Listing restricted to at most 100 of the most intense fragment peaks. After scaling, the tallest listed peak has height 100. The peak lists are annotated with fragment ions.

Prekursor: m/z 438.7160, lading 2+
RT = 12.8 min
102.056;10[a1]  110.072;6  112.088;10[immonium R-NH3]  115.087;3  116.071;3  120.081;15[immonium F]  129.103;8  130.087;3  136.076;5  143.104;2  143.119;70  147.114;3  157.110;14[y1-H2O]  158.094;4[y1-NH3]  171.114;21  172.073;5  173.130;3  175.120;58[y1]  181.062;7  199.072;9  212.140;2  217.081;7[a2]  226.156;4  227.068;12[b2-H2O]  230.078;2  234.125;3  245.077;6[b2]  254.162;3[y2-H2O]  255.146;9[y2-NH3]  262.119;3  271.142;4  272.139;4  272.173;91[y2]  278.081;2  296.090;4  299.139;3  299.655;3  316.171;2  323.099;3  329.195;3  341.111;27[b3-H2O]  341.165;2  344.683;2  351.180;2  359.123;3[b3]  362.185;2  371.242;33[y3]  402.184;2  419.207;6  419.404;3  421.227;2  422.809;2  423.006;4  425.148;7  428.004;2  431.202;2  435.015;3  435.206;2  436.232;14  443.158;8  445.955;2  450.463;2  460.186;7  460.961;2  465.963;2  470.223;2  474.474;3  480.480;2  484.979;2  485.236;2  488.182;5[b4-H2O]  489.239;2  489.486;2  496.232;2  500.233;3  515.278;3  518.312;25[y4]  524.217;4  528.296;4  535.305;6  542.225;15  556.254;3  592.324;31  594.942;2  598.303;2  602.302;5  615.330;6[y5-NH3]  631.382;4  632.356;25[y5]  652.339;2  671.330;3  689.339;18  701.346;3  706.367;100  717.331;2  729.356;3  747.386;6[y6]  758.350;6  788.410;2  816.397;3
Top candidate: EDNFVPR (near certain)
Elemental formula: C38H57N11O13
Calculated monoisotopic mass: 875.4137 Da
Share of listed intensity explained: 42%
Bonds covered: 6 of 6
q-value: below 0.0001
Observed mass: 875.417 Da
Further peaks fit a co-eluting peptide: AVNGVNFR, 2+, precursor 438.74. Ions: b2 171.114, y3 436.232, y4 535.305, y5 592.324, y6 706.367

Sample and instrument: Taxon: Acididesulfobacillus acetoxydans. The sample: strain: DSM 29876; material: cells; medium: anoxic basal medium with glycerol and yeast extract; time: mid-exponential phase; treatment: nitrate as electron acceptor (20 mM nitrate). Protease used: trypsin. The measurements used Orbitrap Exploris 480 as the mass spectrometer and HCD for fragmentation.